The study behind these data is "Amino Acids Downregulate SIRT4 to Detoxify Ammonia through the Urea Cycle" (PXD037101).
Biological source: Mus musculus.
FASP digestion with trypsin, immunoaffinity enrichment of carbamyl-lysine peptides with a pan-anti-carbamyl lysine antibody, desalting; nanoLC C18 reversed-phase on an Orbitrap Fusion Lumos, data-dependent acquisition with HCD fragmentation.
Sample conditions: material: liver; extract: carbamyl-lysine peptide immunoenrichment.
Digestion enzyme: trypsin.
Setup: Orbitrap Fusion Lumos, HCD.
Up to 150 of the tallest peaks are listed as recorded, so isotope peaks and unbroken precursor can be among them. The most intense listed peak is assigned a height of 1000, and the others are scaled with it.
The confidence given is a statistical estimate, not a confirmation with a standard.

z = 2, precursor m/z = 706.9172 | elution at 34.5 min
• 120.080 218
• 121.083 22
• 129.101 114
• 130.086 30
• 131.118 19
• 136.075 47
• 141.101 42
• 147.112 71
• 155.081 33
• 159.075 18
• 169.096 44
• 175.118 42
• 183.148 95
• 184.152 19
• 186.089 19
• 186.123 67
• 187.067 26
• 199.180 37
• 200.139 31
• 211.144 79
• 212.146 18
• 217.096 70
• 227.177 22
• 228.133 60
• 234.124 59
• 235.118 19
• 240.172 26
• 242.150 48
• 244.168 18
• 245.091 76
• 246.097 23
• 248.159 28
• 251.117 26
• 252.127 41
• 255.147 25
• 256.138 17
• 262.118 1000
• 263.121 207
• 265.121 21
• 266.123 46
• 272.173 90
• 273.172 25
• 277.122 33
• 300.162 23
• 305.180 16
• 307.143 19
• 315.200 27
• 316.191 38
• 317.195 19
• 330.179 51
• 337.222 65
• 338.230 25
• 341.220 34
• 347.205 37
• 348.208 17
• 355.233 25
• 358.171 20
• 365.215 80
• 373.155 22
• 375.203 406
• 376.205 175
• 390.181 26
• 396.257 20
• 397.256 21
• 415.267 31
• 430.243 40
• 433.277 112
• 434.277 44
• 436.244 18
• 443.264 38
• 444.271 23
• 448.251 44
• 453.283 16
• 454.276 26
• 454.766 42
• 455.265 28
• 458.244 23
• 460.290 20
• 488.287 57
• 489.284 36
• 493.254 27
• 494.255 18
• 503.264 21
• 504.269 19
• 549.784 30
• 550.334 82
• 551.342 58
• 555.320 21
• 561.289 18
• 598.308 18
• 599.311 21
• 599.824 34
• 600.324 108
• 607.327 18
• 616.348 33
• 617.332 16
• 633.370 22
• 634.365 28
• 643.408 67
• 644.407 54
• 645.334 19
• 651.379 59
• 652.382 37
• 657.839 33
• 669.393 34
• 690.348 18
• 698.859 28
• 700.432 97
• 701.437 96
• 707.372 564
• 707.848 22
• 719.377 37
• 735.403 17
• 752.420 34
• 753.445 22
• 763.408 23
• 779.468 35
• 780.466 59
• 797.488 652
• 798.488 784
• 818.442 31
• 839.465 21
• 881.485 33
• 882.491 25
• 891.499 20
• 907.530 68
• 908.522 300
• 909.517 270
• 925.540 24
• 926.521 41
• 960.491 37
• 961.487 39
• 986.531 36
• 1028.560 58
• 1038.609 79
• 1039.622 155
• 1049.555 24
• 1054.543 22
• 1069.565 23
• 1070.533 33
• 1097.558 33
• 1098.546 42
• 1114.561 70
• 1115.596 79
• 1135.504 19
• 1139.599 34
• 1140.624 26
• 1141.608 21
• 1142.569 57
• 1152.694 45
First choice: FNIIQPGPIK(cam)TK
Match confidence: probable
Mods: carbamidomethylation on K10
Precursor error: +0.8 ppm
Bond coverage: 10 of 11
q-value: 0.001
Taxon: Mus musculus
Precursor neutral mass: 1411.820 Da
Order not shown by the fragments: P8-I9
Annotated peaks:
y1	147.112
y2	248.159
y3	433.277
y5	643.408
y6	700.432
y7	797.488
y8	925.540
y11++	633.370
b2	262.118
b3	375.203
b4	488.287
b5	616.348
y1-H2O	129.101
y1-NH3	130.086
y3-H2O	415.267
y7-H2O	779.468
y7-NH3	780.466
y8-H2O	907.530
y8-NH3	908.522
y8-H2O++	454.276
y8-NH3++	454.766
b2-NH3	245.091
b3-NH3	358.171
b5-NH3	599.311
b7-H2O	752.420
a2	234.124
a3	347.205
a4	460.290
int(PG)	155.081
int(PI-CO)	183.148
int(II-CO)	199.180
int(NI-CO)	200.139
int(PI)	211.144
int(II)	227.177
int(NI)	228.133
int(IQ)	242.150
int(NII)	341.220
int(IIQ)	355.233
int(PGPI)	365.215
int(PIK(cam))	396.257
int(GPIK(cam))	453.283
int(PGPIK(cam))	550.334
int(PGPIK(cam)T)	651.379
F immonium	120.080
F immonium iso1	121.083
int(PI-CO) iso1	184.152
int(PI) iso1	212.146
b2-NH3 iso1	246.097
b2 iso1	263.121
a3 iso1	348.208
b3 iso1	376.205
y3 iso1	434.277
y8-NH3++ iso1	455.265
int(PGPIK(cam)) iso1	551.342
y5 iso1	644.407
int(PGPIK(cam)T) iso1	652.382
y8-NH3 iso1	909.517